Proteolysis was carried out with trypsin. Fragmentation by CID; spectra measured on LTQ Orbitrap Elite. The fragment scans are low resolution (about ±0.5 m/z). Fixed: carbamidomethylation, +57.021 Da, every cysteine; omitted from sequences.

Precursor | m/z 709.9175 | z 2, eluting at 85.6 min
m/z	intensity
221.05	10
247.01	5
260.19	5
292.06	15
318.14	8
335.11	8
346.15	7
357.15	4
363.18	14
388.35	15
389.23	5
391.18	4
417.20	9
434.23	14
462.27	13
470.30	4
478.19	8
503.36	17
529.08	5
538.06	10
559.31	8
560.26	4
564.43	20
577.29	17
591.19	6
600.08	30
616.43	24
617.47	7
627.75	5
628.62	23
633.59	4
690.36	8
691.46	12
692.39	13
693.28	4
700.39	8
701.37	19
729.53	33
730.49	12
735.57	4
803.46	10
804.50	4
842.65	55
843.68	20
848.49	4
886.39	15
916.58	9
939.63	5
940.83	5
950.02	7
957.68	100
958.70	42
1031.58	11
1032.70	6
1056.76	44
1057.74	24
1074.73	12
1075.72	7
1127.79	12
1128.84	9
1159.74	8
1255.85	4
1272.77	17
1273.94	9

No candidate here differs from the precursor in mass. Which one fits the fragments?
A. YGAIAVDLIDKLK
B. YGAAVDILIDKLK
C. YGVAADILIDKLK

Choice B, YGAAVDILIDKLK.

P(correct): 99%
Explained peaks: 260.19 y2, 388.35 y3, 503.36 y4, 616.43 y5, 729.53 y6, 842.65 y7, 957.68 y8, 1056.76 y9, 529.08 y9^2+, 1127.79 y10, 564.43 y10^2+, 600.08 y11^2+, 1255.85 y12, 628.62 y12^2+, 221.05 b2, 292.06 b3, 363.18 b4, 462.27 b5, 577.29 b6, 690.36 b7, 803.46 b8, 916.58 b9, 1031.58 b10, 1159.74 b11, 1272.77 b12, 939.63 y8-H2O, 470.30 y8-H2O^2+, 346.15 b4-NH3, 559.31 b6-H2O, 434.23 a5, 389.23 y3 M+1, 617.47 y5 M+1, 730.49 y6 M+1, 804.50 b8 M+1, 843.68 y7 M+1, 958.70 y8 M+1, 1032.70 b10 M+1, 1057.74 y9 M+1, 1128.84 y10 M+1, 1273.94 b12 M+1